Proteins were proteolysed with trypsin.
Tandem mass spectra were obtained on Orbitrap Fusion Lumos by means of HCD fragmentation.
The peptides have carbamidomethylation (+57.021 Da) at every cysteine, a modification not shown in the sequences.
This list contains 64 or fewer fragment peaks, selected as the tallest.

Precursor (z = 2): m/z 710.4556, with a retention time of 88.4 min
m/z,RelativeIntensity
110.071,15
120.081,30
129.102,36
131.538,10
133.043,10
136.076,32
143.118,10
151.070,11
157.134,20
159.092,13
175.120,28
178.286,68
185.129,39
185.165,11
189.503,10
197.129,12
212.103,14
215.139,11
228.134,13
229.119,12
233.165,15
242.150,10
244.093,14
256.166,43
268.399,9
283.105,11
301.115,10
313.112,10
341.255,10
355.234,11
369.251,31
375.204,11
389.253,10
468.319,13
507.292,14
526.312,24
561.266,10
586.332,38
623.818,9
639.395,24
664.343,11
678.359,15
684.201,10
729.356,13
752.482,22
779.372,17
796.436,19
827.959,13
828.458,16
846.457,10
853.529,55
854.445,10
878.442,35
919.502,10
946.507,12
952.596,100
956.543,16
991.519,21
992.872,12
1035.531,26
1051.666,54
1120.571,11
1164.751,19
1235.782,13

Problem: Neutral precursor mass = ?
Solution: M = (m/z − 1.00728) × 2 = 1418.897 Da.

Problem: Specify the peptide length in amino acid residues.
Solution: Number of residues: 13.

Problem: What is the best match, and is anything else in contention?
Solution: ALALVVTLLHLTR 0.99

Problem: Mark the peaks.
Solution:
110.071: imm(H)
157.134: a2
175.120: y1
185.129: b2
197.129: int TL-H2O
215.139: int TL
256.166: b3
341.255: a4
369.251: b4
389.253: y3
468.319: b5
526.312: y4
639.395: y5
752.482: y6
853.529: y7
952.596: y8
1051.666: y9
1164.751: y10
1235.782: y11

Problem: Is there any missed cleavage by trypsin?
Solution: Zero missed sites.

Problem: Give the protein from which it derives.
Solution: CCN family member 1 (CCN1, O00622), residues 8 to 20.